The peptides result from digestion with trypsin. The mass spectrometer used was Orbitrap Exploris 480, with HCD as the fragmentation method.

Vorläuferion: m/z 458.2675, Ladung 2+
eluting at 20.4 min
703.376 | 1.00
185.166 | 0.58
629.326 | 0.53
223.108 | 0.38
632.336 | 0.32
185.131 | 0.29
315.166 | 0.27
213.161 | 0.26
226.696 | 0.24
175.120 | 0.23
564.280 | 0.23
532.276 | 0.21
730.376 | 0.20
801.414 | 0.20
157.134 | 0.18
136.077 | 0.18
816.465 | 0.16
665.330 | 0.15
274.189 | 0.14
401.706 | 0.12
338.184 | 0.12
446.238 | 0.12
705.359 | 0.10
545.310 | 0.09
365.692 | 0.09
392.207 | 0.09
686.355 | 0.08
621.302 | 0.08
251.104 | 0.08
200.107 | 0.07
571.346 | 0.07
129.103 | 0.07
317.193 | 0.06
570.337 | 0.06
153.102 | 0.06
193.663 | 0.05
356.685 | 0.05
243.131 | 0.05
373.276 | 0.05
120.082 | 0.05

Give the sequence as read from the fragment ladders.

Precursor m/z 458.2675, charge 2+, neutral mass 914.520 Da.

y ions in order from the C-terminus, measured from water plus a proton (19.018):
y1 175.120: +156.102 = R
y3 317.193: +142.073 = tentatively A + A
y4 446.238: +129.045 = E
y5 545.310: +99.072 = V
y6 632.336: +87.026 = S
y7 703.376: +71.040 = A
y8 816.465: +113.089 = L/I
Subtract the last y ion from the whole peptide (MH+): 99.06 = V

So far the sequence reads VLASVE[142.073]R, with masses in place of the unread parts. Each L may be isoleucine.

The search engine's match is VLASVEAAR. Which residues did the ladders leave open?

AA accounts for the 142.073 gap (calc. 142.074).
Total: 914.519 Da calculated, 914.520 Da from the precursor.

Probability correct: 0.99
Ion assignments: {"y1": 175.120, "a2": 185.166, "b2": 213.161, "y3": 317.193, "y4": 446.238, "y5": 545.310, "y6": 632.336, "y7-NH3": 686.355, "y7": 703.376, "y8": 816.465}